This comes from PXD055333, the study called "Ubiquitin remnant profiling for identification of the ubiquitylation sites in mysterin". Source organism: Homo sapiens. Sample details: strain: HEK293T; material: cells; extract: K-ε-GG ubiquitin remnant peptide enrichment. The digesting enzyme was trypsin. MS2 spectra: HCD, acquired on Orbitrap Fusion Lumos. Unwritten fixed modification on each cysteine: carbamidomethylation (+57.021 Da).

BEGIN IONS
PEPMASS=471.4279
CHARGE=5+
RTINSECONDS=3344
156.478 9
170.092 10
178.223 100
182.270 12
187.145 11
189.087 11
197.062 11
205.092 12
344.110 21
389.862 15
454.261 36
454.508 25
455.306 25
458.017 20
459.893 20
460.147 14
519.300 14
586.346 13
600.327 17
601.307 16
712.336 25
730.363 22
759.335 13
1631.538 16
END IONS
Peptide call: TSEATK(gg)MHAPPINMESVHMK (confidence 60%)
Fragment ions:
- 189.087: b_2
- 601.307: y_5
- 712.336: y_6-H2O
- 730.363: y_6